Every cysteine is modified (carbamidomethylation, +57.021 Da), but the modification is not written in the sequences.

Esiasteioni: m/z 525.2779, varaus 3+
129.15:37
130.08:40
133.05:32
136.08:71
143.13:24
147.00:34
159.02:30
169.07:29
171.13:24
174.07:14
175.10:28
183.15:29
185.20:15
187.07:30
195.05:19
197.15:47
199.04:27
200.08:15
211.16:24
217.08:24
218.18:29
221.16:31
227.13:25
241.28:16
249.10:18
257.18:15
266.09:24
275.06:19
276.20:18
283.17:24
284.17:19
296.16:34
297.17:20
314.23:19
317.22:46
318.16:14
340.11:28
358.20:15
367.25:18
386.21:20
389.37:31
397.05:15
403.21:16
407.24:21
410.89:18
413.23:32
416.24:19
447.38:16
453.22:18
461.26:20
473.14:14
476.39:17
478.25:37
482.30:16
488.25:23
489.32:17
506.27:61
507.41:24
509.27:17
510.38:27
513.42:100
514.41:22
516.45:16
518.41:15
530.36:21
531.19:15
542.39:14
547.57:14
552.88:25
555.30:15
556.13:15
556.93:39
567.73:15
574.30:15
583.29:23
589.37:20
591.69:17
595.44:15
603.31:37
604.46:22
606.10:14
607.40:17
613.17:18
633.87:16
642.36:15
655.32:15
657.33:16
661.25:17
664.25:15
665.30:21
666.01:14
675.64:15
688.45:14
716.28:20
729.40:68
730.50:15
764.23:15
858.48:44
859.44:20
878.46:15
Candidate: YGVGEPLESEPVVAK
Chance of being right: 99%
Modified residues: none | Intensity explained: 29% | Bonds covered: 11 of 14 | Order not shown by the fragments: Y1-G2, V3-E5
Ion assignments:
y1-H2O 129.15
imm. Y 136.08
y1 147.00
y2 218.18
b2 221.16
y3 317.22
y4 416.24
b5-H2O 488.25
b5 506.27
b5 13C 507.41
y5 513.42
y5 13C 514.41
b6 603.31
y6 642.36
y7 729.40
y7 13C 730.50
y8 858.48
y8 13C 859.44

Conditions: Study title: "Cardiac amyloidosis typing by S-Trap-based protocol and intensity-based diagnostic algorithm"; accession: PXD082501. Derived from Homo sapiens. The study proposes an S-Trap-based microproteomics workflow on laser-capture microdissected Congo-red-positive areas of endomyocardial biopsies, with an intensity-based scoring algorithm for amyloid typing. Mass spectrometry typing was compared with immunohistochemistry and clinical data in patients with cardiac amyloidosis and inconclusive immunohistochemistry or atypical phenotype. Sample conditions: material: endomyocardial biopsy, amyloid-rich microdissected area; clinical group: cardiac amyloidosis; extract: S-Trap tryptic digest. Cleavage enzyme: trypsin. Instrument: Orbitrap Fusion; fragmentation: HCD. Expect fragment mass errors of up to 0.5 m/z.